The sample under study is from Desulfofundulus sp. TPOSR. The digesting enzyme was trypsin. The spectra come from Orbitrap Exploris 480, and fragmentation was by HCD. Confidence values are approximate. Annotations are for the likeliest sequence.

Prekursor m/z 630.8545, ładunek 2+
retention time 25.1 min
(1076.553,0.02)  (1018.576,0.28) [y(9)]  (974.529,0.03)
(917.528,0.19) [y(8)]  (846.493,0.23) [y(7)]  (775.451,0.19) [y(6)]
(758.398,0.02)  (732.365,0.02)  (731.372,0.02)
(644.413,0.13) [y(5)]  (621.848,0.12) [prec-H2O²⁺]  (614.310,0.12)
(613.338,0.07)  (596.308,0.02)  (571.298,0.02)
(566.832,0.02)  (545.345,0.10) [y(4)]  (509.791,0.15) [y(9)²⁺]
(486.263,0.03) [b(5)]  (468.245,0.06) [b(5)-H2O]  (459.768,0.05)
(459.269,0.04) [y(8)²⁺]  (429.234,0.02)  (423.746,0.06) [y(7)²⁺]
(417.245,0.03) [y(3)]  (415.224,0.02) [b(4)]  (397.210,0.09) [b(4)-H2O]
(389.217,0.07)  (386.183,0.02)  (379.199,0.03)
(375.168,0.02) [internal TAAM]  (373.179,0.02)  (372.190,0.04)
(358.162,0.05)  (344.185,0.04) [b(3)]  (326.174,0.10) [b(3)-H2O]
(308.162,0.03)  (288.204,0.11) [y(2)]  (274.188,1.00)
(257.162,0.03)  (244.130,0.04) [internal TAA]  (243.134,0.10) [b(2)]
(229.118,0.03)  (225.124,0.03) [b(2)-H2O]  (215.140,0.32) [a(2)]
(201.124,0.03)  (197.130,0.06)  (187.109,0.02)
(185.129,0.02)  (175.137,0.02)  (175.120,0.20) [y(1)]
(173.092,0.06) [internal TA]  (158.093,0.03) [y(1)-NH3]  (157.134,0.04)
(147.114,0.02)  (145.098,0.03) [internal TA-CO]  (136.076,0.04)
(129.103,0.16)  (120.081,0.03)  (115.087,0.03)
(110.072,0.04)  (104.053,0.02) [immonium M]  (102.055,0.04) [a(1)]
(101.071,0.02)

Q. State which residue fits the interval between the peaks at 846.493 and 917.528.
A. They sit 71.035 apart, and that matches alanine (A) (residue mass 71.037).

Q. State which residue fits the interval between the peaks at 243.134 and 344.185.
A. They sit 101.051 apart, and that matches threonine (T) (residue mass 101.048).

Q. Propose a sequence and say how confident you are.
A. EITAAMVKELR, probability 99%

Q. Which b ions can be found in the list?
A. b2, b3, b4 and b5.

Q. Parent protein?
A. Elongation factor Ts (tsf, A0A1M6B2X9, Desulfofundulus thermosubterraneus), residues 3 to 13.

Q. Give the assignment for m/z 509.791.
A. m/z 509.791 represents y(9)²⁺, namely the last 9 residues (TAAMVKELR), charge 2+.